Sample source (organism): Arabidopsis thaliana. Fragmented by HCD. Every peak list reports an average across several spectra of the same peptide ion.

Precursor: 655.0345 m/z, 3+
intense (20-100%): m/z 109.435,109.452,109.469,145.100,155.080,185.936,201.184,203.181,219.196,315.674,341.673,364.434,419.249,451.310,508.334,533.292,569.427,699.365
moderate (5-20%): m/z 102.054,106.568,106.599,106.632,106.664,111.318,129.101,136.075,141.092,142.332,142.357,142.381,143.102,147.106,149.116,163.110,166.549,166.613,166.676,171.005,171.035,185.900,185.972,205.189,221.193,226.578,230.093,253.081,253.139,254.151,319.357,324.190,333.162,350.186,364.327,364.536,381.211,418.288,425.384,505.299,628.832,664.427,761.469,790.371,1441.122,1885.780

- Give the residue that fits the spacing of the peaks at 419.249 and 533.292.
  Difference 114.043, in line with asparagine (N) (residue mass 114.043).

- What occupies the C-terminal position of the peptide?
  K = lysine.

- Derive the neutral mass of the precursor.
  1962.082 Da, which is the difference m/z − 1.00728 multiplied by 3.

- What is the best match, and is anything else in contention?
  [iTRAQ8plex]-NNPC[Carbamidomethyl]LIGEPGVGK[iTRAQ8plex] (99%)

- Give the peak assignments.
  533.292 b2+ | 508.334 y2+ | 419.249 b1+ | 451.310 y1+ | 664.427 y4+ | 505.299 a2+ | 790.371 b4+ | 102.054 immonium E | 761.469 y5+ | 254.151 PGV internal

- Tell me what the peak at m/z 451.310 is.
  m/z 451.310 is y1+: the last residue (K), charge 1+.

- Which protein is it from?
  Chaperone protein ClpC1, chloroplastic (CLPC1, Q9FI56), residues 296 to 308 (not unique: other genes encoding it, 1).

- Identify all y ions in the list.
  y1, y2, y4 and y5.

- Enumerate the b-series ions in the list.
  b1, b2 and b4.